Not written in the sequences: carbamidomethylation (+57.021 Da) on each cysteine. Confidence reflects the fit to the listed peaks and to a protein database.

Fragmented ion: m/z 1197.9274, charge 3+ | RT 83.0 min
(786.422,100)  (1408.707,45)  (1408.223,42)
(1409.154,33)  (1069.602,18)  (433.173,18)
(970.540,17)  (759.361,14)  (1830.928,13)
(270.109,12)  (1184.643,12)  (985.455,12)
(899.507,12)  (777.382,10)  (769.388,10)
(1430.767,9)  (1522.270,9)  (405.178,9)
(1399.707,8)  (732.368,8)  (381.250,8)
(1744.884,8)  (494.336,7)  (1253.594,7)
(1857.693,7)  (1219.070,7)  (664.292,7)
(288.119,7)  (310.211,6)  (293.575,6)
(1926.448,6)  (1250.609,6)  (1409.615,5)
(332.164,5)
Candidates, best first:
  EASYVNIPVIALCDTDSPTDFVDVAIPTNNKGR: 90%
Molecular formula: C156H247N41O54S | Theoretical neutral mass: 3590.7563 Da | Error: +1.1 ppm | Explained intensity: 59% | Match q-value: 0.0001 | Source protein: Small ribosomal subunit protein uS2 (RPS0, A0A1L9UW38) | Residues: 138-170 | Species: Aspergillus brasiliensis | Residues the ladder does not order: E1-S3, Y4-N6, P8-I10, A11-D16, S17-D20, F21-V22, P27-R33
What each peak is: 270.109: b3-H2O | 288.119: b3 | 310.211: IPV internal | 381.250: PVIA internal | 433.173: b4-H2O | 494.336: PVIAL internal | 664.292: b6 | 759.361: b7-H2O | 769.388: y7-NH3 | 777.382: b7 | 786.422: y7 | 899.507: y8 | 970.540: y9 | 1069.602: y10 | 1184.643: y11 | 1253.594: y23++ | 1399.707: y26-NH3++ | 1430.767: y13 | 1830.928: y17

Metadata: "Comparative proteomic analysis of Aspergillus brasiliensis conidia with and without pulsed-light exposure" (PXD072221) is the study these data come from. This sample is of Aspergillus brasiliensis CBS 101740 origin. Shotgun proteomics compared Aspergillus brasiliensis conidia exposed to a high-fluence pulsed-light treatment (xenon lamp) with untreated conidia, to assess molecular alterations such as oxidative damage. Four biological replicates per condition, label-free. Conditions of this sample: strain: CBS 101740; material: conidia; treatment: untreated control; dose: 0 J/cm2. Proteins were proteolysed with trypsin. Spectra were acquired on Q Exactive HF.